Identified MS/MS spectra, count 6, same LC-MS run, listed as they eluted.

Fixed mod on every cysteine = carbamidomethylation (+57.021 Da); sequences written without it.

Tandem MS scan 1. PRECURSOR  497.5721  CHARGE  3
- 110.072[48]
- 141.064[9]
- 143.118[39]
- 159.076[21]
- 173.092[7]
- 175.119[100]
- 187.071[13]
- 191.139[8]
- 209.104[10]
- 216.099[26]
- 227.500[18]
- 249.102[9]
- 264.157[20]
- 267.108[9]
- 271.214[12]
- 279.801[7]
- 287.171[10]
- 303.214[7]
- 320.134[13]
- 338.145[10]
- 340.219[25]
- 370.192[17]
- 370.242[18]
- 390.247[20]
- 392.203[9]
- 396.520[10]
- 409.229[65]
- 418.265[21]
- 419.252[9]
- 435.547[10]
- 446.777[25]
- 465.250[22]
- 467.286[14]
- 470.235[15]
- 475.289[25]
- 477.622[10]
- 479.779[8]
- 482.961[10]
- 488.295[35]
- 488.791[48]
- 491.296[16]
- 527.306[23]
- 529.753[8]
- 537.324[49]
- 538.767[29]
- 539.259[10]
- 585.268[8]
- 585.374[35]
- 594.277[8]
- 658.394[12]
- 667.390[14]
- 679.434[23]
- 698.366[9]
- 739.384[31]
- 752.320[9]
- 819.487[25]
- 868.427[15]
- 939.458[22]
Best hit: ADVEHAEPDHSKR
P(correct): 99%
PTMs: none
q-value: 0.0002
Measured neutral mass: 1489.694 Da
Fragment assignments:
- 110.072[48] (Imm-H)
- 141.064[9] (unknown)
- 143.118[39] (unknown)
- 159.076[21] (a2)
- 173.092[7] (unknown)
- 175.119[100] (y1)
- 187.071[13] (b2)
- 191.139[8] (unknown)
- 209.104[10] (unknown)
- 216.099[26] (unknown)
- 227.500[18] (unknown)
- 249.102[9] (unknown)
- 264.157[20] (y4++)
- 267.108[9] (unknown)
- 271.214[12] (unknown)
- 279.801[7] (unknown)
- 287.171[10] (unknown)
- 303.214[7] (y2)
- 320.134[13] (EHA-H2O internal)
- 338.145[10] (EHA internal)
- 340.219[25] (unknown)
- 370.192[17] (y6++)
- 370.242[18] (unknown)
- 390.247[20] (y3)
- 392.203[9] (unknown)
- 396.520[10] (unknown)
- 409.229[65] (unknown)
- 418.265[21] (unknown)
- 419.252[9] (unknown)
- 435.547[10] (y11+++)
- 446.777[25] (unknown)
- 465.250[22] (unknown)
- 467.286[14] (unknown)
- 470.235[15] (y8++)
- 475.289[25] (unknown)
- 477.622[10] (unknown)
- 479.779[8] (unknown)
- 482.961[10] (unknown)
- 488.295[35] (unknown)
- 488.791[48] (unknown)
- 491.296[16] (unknown)
- 527.306[23] (y4)
- 529.753[8] (y9-H2O++)
- 537.324[49] (unknown)
- 538.767[29] (y9++)
- 539.259[10] (unknown)
- 585.268[8] (unknown)
- 585.374[35] (unknown)
- 594.277[8] (y10-H2O++)
- 658.394[12] (unknown)
- 667.390[14] (unknown)
- 679.434[23] (unknown)
- 698.366[9] (unknown)
- 739.384[31] (y6)
- 752.320[9] (b7)
- 819.487[25] (unknown)
- 868.427[15] (y7)
- 939.458[22] (y8)

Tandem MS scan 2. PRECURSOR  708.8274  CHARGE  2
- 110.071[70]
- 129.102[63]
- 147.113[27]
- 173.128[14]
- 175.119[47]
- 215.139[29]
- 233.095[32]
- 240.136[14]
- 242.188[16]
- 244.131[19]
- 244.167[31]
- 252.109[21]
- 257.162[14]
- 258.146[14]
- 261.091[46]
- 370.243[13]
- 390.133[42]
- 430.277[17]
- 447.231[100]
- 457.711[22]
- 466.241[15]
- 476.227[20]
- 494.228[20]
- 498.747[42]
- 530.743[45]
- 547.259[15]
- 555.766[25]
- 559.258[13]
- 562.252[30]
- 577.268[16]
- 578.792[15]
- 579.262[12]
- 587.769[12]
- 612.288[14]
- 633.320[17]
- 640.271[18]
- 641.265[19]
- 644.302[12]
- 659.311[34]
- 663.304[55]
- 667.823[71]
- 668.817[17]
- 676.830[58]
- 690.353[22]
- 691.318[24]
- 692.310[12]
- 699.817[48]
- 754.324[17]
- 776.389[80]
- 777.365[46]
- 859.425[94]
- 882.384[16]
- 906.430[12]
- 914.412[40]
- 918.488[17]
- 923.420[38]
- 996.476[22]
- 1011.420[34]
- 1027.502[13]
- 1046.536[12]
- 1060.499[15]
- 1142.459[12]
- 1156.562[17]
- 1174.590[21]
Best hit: ELNHM[+15.9949]LTDTGNR
P(correct): 99%
PTMs: oxidation on M5
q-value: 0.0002
Measured neutral mass: 1415.640 Da
Fragment assignments:
- 110.071[70] (Imm-H)
- 129.102[63] (unknown)
- 147.113[27] (unknown)
- 173.128[14] (unknown)
- 175.119[47] (y1)
- 215.139[29] (a2)
- 233.095[32] (unknown)
- 240.136[14] (unknown)
- 242.188[16] (unknown)
- 244.131[19] (unknown)
- 244.167[31] (unknown)
- 252.109[21] (unknown)
- 257.162[14] (unknown)
- 258.146[14] (unknown)
- 261.091[46] (unknown)
- 370.243[13] (unknown)
- 390.133[42] (unknown)
- 430.277[17] (unknown)
- 447.231[100] (y4)
- 457.711[22] (unknown)
- 466.241[15] (a4)
- 476.227[20] (b4-H2O)
- 494.228[20] (b4)
- 498.747[42] (y9-CH4SO++)
- 530.743[45] (y9++)
- 547.259[15] (unknown)
- 555.766[25] (y10-CH4SO++)
- 559.258[13] (unknown)
- 562.252[30] (y5)
- 577.268[16] (b5-CH4SO)
- 578.792[15] (unknown)
- 579.262[12] (y10-NH3++)
- 587.769[12] (y10++)
- 612.288[14] (unknown)
- 633.320[17] (unknown)
- 640.271[18] (unknown)
- 641.265[19] (b5)
- 644.302[12] (y11++)
- 659.311[34] (unknown)
- 663.304[55] (y6)
- 667.823[71] (unknown)
- 668.817[17] (unknown)
- 676.830[58] (p-CH4SO++)
- 690.353[22] (b6-CH4SO)
- 691.318[24] (unknown)
- 692.310[12] (unknown)
- 699.817[48] (p-H2O++)
- 754.324[17] (unknown)
- 776.389[80] (y7)
- 777.365[46] (unknown)
- 859.425[94] (y8-CH4SO)
- 882.384[16] (unknown)
- 906.430[12] (b8-CH4SO)
- 914.412[40] (unknown)
- 918.488[17] (unknown)
- 923.420[38] (y8)
- 996.476[22] (y9-CH4SO)
- 1011.420[34] (unknown)
- 1027.502[13] (unknown)
- 1046.536[12] (unknown)
- 1060.499[15] (y9)
- 1142.459[12] (unknown)
- 1156.562[17] (unknown)
- 1174.590[21] (unknown)
Likely co-fragmented peptide: MEELHNQEMQK (2+, m/z 708.82): 147.11 y1, 261.09 b2, 390.13 b3, 640.27 b5, 914.41 y7, 1011.42 b8, 1027.50 y8, 1142.46 b9

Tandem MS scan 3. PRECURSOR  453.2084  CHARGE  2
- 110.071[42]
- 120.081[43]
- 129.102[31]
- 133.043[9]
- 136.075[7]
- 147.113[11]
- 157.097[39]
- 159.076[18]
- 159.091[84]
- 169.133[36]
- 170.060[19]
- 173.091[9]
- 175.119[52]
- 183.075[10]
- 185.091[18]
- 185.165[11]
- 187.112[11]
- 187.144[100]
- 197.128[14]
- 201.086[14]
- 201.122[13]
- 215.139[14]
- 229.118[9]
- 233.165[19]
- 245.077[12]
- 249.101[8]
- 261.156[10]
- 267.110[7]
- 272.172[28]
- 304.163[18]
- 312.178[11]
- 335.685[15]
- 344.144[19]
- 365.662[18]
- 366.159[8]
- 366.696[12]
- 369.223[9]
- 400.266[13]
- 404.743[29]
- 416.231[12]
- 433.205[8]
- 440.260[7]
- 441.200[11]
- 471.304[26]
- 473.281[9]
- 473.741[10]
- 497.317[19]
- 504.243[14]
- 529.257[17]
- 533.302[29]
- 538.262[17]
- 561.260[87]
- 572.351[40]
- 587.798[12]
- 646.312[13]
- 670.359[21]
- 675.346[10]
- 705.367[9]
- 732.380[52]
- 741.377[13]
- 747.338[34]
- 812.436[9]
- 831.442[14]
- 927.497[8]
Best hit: GTWGAEER
P(correct): 99%
PTMs: none
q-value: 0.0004
Measured neutral mass: 904.402 Da
Fragment assignments:
- 110.071[42] (unknown)
- 120.081[43] (unknown)
- 129.102[31] (unknown)
- 133.043[9] (unknown)
- 136.075[7] (unknown)
- 147.113[11] (unknown)
- 157.097[39] (unknown)
- 159.076[18] (b2)
- 159.091[84] (Imm-W)
- 169.133[36] (unknown)
- 170.060[19] (unknown)
- 173.091[9] (unknown)
- 175.119[52] (y1)
- 183.075[10] (unknown)
- 185.091[18] (unknown)
- 185.165[11] (unknown)
- 187.112[11] (unknown)
- 187.144[100] (unknown)
- 197.128[14] (unknown)
- 201.086[14] (unknown)
- 201.122[13] (unknown)
- 215.139[14] (unknown)
- 229.118[9] (unknown)
- 233.165[19] (unknown)
- 245.077[12] (unknown)
- 249.101[8] (unknown)
- 261.156[10] (unknown)
- 267.110[7] (unknown)
- 272.172[28] (unknown)
- 304.163[18] (y2)
- 312.178[11] (unknown)
- 335.685[15] (unknown)
- 344.144[19] (unknown)
- 365.662[18] (y6-NH3++)
- 366.159[8] (unknown)
- 366.696[12] (unknown)
- 369.223[9] (unknown)
- 400.266[13] (unknown)
- 404.743[29] (unknown)
- 416.231[12] (unknown)
- 433.205[8] (y3)
- 440.260[7] (unknown)
- 441.200[11] (unknown)
- 471.304[26] (unknown)
- 473.281[9] (unknown)
- 473.741[10] (unknown)
- 497.317[19] (unknown)
- 504.243[14] (y4)
- 529.257[17] (unknown)
- 533.302[29] (unknown)
- 538.262[17] (unknown)
- 561.260[87] (y5)
- 572.351[40] (unknown)
- 587.798[12] (unknown)
- 646.312[13] (unknown)
- 670.359[21] (unknown)
- 675.346[10] (unknown)
- 705.367[9] (unknown)
- 732.380[52] (unknown)
- 741.377[13] (unknown)
- 747.338[34] (y6)
- 812.436[9] (unknown)
- 831.442[14] (unknown)
- 927.497[8] (unknown)
Likely co-fragmented peptide: SPVEDVCTAKPR (3+, m/z 453.56): 185.09 b2, 272.17 y2, 400.27 y3, 471.30 y4, 572.35 y5, 732.38 y6

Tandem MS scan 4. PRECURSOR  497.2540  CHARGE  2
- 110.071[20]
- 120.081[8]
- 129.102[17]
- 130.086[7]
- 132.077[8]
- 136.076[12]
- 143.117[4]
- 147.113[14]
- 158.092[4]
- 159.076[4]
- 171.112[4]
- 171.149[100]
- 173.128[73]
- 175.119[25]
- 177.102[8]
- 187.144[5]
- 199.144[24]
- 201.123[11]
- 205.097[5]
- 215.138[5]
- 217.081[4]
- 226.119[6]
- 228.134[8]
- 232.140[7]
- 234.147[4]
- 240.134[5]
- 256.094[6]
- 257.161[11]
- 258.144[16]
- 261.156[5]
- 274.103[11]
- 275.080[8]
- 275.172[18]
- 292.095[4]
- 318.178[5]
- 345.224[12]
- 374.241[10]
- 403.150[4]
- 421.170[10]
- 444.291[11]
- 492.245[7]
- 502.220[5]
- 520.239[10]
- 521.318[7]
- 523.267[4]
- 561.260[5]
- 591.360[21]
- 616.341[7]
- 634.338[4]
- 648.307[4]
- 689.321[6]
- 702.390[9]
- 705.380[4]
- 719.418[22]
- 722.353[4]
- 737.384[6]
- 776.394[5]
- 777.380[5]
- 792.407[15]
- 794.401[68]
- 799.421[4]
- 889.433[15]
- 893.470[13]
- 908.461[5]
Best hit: NCQFVAVR
P(correct): 90%
PTMs: only the fixed ones
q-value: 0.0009
Measured neutral mass: 992.493 Da
Fragment assignments:
- 110.071[20] (unknown)
- 120.081[8] (Imm-F)
- 129.102[17] (unknown)
- 130.086[7] (unknown)
- 132.077[8] (unknown)
- 136.076[12] (unknown)
- 143.117[4] (unknown)
- 147.113[14] (unknown)
- 158.092[4] (y1-NH3)
- 159.076[4] (unknown)
- 171.112[4] (unknown)
- 171.149[100] (unknown)
- 173.128[73] (unknown)
- 175.119[25] (y1)
- 177.102[8] (unknown)
- 187.144[5] (unknown)
- 199.144[24] (unknown)
- 201.123[11] (unknown)
- 205.097[5] (unknown)
- 215.138[5] (unknown)
- 217.081[4] (unknown)
- 226.119[6] (unknown)
- 228.134[8] (unknown)
- 232.140[7] (unknown)
- 234.147[4] (unknown)
- 240.134[5] (unknown)
- 256.094[6] (unknown)
- 257.161[11] (y2-NH3)
- 258.144[16] (unknown)
- 261.156[5] (unknown)
- 274.103[11] (unknown)
- 275.080[8] (b2)
- 275.172[18] (unknown)
- 292.095[4] (unknown)
- 318.178[5] (unknown)
- 345.224[12] (y3)
- 374.241[10] (unknown)
- 403.150[4] (unknown)
- 421.170[10] (unknown)
- 444.291[11] (y4)
- 492.245[7] (unknown)
- 502.220[5] (unknown)
- 520.239[10] (unknown)
- 521.318[7] (unknown)
- 523.267[4] (unknown)
- 561.260[5] (unknown)
- 591.360[21] (y5)
- 616.341[7] (unknown)
- 634.338[4] (unknown)
- 648.307[4] (unknown)
- 689.321[6] (unknown)
- 702.390[9] (y6-NH3)
- 705.380[4] (unknown)
- 719.418[22] (y6)
- 722.353[4] (unknown)
- 737.384[6] (unknown)
- 776.394[5] (unknown)
- 777.380[5] (unknown)
- 792.407[15] (unknown)
- 794.401[68] (unknown)
- 799.421[4] (unknown)
- 889.433[15] (unknown)
- 893.470[13] (unknown)
- 908.461[5] (unknown)
Likely co-fragmented peptide: VVGSEFVQK (2+, m/z 496.77): 147.11 y1, 199.14 b2, 275.17 y2, 374.24 y3, 737.38 y6, 794.40 y7, 893.47 y8

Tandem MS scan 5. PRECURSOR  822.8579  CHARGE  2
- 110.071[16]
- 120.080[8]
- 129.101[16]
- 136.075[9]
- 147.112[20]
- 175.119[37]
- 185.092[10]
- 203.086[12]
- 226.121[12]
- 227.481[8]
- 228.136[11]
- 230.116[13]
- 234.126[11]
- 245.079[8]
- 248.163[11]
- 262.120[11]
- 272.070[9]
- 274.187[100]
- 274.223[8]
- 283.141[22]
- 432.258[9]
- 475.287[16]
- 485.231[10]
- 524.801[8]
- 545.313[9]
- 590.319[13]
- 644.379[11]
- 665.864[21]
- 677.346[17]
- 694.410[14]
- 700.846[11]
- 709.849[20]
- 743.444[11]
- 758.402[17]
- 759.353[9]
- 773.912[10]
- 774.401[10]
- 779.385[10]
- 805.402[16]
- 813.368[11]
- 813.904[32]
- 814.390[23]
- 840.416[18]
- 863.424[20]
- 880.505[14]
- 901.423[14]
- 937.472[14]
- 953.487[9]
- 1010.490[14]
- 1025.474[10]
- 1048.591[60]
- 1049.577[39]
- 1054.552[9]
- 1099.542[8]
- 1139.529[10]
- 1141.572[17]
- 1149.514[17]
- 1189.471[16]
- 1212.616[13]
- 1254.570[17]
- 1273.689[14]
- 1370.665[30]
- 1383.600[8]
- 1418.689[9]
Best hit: NFEDEFGTASDKER
P(correct): 90%
PTMs: none
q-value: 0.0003
Measured neutral mass: 1643.701 Da
Fragment assignments:
- 110.071[16] (unknown)
- 120.080[8] (Imm-F)
- 129.101[16] (unknown)
- 136.075[9] (unknown)
- 147.112[20] (unknown)
- 175.119[37] (y1)
- 185.092[10] (unknown)
- 203.086[12] (unknown)
- 226.121[12] (unknown)
- 227.481[8] (unknown)
- 228.136[11] (unknown)
- 230.116[13] (unknown)
- 234.126[11] (a2)
- 245.079[8] (unknown)
- 248.163[11] (unknown)
- 262.120[11] (b2)
- 272.070[9] (unknown)
- 274.187[100] (unknown)
- 274.223[8] (unknown)
- 283.141[22] (unknown)
- 432.258[9] (y3)
- 475.287[16] (unknown)
- 485.231[10] (unknown)
- 524.801[8] (unknown)
- 545.313[9] (unknown)
- 590.319[13] (unknown)
- 644.379[11] (unknown)
- 665.864[21] (unknown)
- 677.346[17] (unknown)
- 694.410[14] (unknown)
- 700.846[11] (unknown)
- 709.849[20] (unknown)
- 743.444[11] (unknown)
- 758.402[17] (unknown)
- 759.353[9] (unknown)
- 773.912[10] (unknown)
- 774.401[10] (unknown)
- 779.385[10] (unknown)
- 805.402[16] (unknown)
- 813.368[11] (unknown)
- 813.904[32] (unknown)
- 814.390[23] (unknown)
- 840.416[18] (unknown)
- 863.424[20] (y8)
- 880.505[14] (unknown)
- 901.423[14] (unknown)
- 937.472[14] (unknown)
- 953.487[9] (unknown)
- 1010.490[14] (y9)
- 1025.474[10] (unknown)
- 1048.591[60] (unknown)
- 1049.577[39] (unknown)
- 1054.552[9] (unknown)
- 1099.542[8] (unknown)
- 1139.529[10] (y10)
- 1141.572[17] (unknown)
- 1149.514[17] (unknown)
- 1189.471[16] (unknown)
- 1212.616[13] (unknown)
- 1254.570[17] (y11)
- 1273.689[14] (unknown)
- 1370.665[30] (unknown)
- 1383.600[8] (y12)
- 1418.689[9] (unknown)

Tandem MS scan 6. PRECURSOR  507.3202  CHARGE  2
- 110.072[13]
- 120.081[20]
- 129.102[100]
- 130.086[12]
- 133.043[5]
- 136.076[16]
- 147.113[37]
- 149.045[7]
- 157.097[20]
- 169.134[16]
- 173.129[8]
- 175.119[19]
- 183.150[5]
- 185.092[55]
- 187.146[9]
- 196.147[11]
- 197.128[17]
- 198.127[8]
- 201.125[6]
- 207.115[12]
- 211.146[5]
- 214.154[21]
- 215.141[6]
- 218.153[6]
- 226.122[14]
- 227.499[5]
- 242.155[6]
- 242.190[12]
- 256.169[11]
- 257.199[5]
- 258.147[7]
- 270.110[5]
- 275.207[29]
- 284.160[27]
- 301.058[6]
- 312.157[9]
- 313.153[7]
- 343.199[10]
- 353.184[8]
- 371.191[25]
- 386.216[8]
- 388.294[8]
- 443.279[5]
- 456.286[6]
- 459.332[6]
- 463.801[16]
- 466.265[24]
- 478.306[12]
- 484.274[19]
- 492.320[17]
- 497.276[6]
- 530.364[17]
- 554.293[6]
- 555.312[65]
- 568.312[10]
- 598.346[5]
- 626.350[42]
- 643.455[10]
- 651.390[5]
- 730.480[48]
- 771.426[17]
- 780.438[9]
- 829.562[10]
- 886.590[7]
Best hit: ELQLAALKK
P(correct): 99%
PTMs: none
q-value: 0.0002
Measured neutral mass: 1012.626 Da
Fragment assignments:
- 110.072[13] (unknown)
- 120.081[20] (unknown)
- 129.102[100] (y1-H2O)
- 130.086[12] (y1-NH3)
- 133.043[5] (unknown)
- 136.076[16] (unknown)
- 147.113[37] (y1)
- 149.045[7] (unknown)
- 157.097[20] (unknown)
- 169.134[16] (unknown)
- 173.129[8] (unknown)
- 175.119[19] (unknown)
- 183.150[5] (unknown)
- 185.092[55] (unknown)
- 187.146[9] (unknown)
- 196.147[11] (unknown)
- 197.128[17] (unknown)
- 198.127[8] (unknown)
- 201.125[6] (unknown)
- 207.115[12] (unknown)
- 211.146[5] (unknown)
- 214.154[21] (unknown)
- 215.141[6] (a2)
- 218.153[6] (unknown)
- 226.122[14] (unknown)
- 227.499[5] (unknown)
- 242.155[6] (unknown)
- 242.190[12] (unknown)
- 256.169[11] (unknown)
- 257.199[5] (y2-H2O)
- 258.147[7] (unknown)
- 270.110[5] (unknown)
- 275.207[29] (y2)
- 284.160[27] (unknown)
- 301.058[6] (unknown)
- 312.157[9] (unknown)
- 313.153[7] (unknown)
- 343.199[10] (a3)
- 353.184[8] (b3-H2O)
- 371.191[25] (b3)
- 386.216[8] (unknown)
- 388.294[8] (y3)
- 443.279[5] (unknown)
- 456.286[6] (unknown)
- 459.332[6] (y4)
- 463.801[16] (unknown)
- 466.265[24] (b4-H2O)
- 478.306[12] (unknown)
- 484.274[19] (b4)
- 492.320[17] (unknown)
- 497.276[6] (unknown)
- 530.364[17] (y5)
- 554.293[6] (unknown)
- 555.312[65] (b5)
- 568.312[10] (unknown)
- 598.346[5] (unknown)
- 626.350[42] (b6)
- 643.455[10] (y6)
- 651.390[5] (unknown)
- 730.480[48] (unknown)
- 771.426[17] (unknown)
- 780.438[9] (unknown)
- 829.562[10] (unknown)
- 886.590[7] (unknown)

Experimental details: Organism(s): Bos taurus. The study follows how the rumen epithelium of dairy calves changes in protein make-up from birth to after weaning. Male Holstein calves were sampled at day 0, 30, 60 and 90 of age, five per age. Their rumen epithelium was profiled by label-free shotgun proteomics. The sample: strain: Holstein; material: rumen epithelium. The protease here was trypsin. Instrument and fragmentation method: Q Exactive HF, HCD.